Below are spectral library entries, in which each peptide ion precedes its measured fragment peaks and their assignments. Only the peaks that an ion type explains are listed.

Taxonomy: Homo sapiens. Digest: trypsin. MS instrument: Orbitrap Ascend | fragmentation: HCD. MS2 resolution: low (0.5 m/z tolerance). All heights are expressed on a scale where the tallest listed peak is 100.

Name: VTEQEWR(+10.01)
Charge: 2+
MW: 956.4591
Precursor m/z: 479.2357
ion at 159.06, 12 = imm. W / ion at 173.13, 20 = a2 / ion at 183.06, 10 = b2-H2O / ion at 185.17, 31 = y1 / ion at 201.12, 13 = b2 / ion at 371.16, 23 = y2 / ion at 470.27, 17 = prec-H2O(2+) / ion at 500.27, 19 = y3
ion at 570.30, 53 = b5-NH3 / ion at 611.35, 14 = y4-NH3 / ion at 628.36, 41 = y4 / ion at 629.40, 11 = y4 M+1 / ion at 739.41, 12 = y5-H2O / ion at 757.44, 100 = y5 / ion at 858.45, 84 = y6
Estimated confidence: confident

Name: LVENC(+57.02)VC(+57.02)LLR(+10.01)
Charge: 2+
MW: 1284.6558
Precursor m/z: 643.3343
ion at 185.12, 63 = y1 / ion at 213.12, 20 = b2 / ion at 298.20, 10 = y2 / ion at 411.29, 10 = y3 / ion at 553.36, 6 = y4-H2O / ion at 571.35, 36 = y4 / ion at 670.45, 29 = y5 / ion at 830.47, 27 = y6
ion at 944.54, 50 = y7 / ion at 1055.56, 12 = y8-H2O / ion at 1073.61, 100 = y8 / ion at 1084.54, 9 = b9-NH3 / ion at 1172.68, 8 = y9
Estimated confidence: confident

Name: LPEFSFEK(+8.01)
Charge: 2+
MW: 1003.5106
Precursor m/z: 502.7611
ion at 120.06, 88 = imm. F / ion at 137.10, 21 = y1-H2O / ion at 155.10, 18 = y1 / ion at 183.18, 17 = a2 / ion at 284.21, 12 = y2 / ion at 431.28, 20 = y3 / ion at 446.21, 100 = y7(2+) / ion at 518.33, 20 = y4
ion at 647.38, 11 = y5-H2O / ion at 665.37, 64 = y5 / ion at 794.42, 67 = y6 / ion at 891.52, 62 = y7
Estimated confidence: confident